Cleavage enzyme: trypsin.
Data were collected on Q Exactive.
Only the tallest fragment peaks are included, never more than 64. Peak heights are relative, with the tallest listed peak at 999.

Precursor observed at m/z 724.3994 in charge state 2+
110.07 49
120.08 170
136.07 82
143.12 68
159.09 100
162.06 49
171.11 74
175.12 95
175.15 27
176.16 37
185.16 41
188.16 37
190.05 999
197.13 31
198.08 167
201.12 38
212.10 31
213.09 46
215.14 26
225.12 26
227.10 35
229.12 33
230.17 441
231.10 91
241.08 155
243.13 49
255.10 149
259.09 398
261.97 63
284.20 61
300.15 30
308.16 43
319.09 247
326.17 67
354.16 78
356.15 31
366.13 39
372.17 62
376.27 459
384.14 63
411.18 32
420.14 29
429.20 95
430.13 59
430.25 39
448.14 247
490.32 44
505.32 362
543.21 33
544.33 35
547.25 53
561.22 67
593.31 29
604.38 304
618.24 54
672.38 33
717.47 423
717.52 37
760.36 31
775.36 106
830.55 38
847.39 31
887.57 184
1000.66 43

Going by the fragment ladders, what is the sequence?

With a charge of 2+, the precursor at m/z 724.3994 amounts to 1446.784 Da as a neutral molecule.

y series, C-terminal residue first, counted from water plus a proton (19.018):
y1 376.27: +357.25 = K(+229.16)
y2 505.32: +129.05 = E
y3 604.38: +99.06 = V
y4 717.47: +113.09 = L/I
y5 830.55: +113.08 = L/I
y6 887.57: +57.02 = G
y7 1000.66: +113.09 = L/I
Interval from the last y ion to the full peptide (MH+): 447.13 = a gap, left open

b ladder, starting at 1.007 for a proton, read from the N-terminus:
b1 190.05: +189.04 = M(+15.99) with the terminal +42.01
b2 319.09: +129.04 = E
b3 448.14: +129.05 = E
b4 561.22: +113.08 = L/I
b5 618.24: +57.02 = G

We match the spectrum to (ac)-M(ox)EEIGILVEK(tmt), calculated mass 1446.784 Da. Telling L from I takes more than these masses.

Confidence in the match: high, 99%
What each peak is: y_1 376.27, y_2 505.32, y_3 604.38, y_4 717.47, y_5 830.55, y_6 887.57, y_7 1000.66, b_1 190.05, b_2 319.09, b_3 448.14, b_4 561.22, b_5 618.24, b_2-CH4SO 255.10, b_3-CH4SO 384.14, b_3-H2O 430.13, b_4-H2O 543.21, a_1 162.06, a_3 420.14, internal IG-CO 143.12, internal IG 171.11, internal VE-CO 201.12, internal EI-CO 215.14, internal EI-H2O 225.12, internal VE 229.12, internal EE-CO 231.10, internal EE-H2O 241.08, internal EI 243.13, internal EE 259.09, internal IGI 284.20, internal EIG 300.15, internal EEI-H2O 354.16, internal EEI 372.17, internal EEIG 429.20, tag ion 230.17